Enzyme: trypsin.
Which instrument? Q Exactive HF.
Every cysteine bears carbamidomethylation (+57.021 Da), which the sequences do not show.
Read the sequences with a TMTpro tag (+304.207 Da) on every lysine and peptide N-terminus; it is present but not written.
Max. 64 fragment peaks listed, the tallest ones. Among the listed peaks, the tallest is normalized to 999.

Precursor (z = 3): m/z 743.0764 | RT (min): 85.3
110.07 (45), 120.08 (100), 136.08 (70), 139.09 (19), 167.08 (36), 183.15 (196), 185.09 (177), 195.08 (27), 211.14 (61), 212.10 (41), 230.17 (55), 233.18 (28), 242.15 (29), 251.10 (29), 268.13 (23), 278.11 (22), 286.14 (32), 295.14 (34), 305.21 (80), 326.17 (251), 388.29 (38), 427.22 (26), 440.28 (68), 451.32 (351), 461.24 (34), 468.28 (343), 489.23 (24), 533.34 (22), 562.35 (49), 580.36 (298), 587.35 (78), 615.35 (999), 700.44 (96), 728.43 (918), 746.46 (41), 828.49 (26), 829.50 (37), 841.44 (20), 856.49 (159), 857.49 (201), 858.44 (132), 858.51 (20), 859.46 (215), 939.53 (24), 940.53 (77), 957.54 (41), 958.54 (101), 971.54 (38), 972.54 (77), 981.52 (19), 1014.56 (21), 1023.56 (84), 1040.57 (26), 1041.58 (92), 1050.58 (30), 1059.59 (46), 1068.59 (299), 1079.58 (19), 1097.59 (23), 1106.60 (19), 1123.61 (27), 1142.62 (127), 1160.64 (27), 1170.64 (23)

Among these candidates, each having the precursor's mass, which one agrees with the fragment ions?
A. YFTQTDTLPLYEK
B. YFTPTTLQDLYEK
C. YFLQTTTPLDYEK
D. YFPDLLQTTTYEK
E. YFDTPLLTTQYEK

Answer: C
Count of matched b and y ions: 4 for A, 5 for B, 9 for C, 5 for D and 6 for E.

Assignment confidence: very strong
Peak annotations: 615.35 -> b2, 728.43 -> b3, 451.32 -> y1, 468.28 -> b1, 1068.59 -> y6, 580.36 -> y2, 326.17 -> int PLD, 183.15 -> int PL-CO, 856.49 -> b4, 120.08 -> immonium F, 700.44 -> a3, 305.21 -> whole tag, 587.35 -> a2, 136.08 -> immonium Y, 440.28 -> a1, 211.14 -> int PL, 562.35 -> y2-H2O, 957.54 -> b5, 971.54 -> y5, 1050.58 -> y6-H2O, 242.15 -> int LQ, 427.22 -> int TPLD, 828.49 -> a4, 1040.57 -> b6-H2O, 939.53 -> b5-H2O, 489.23 -> int PLDY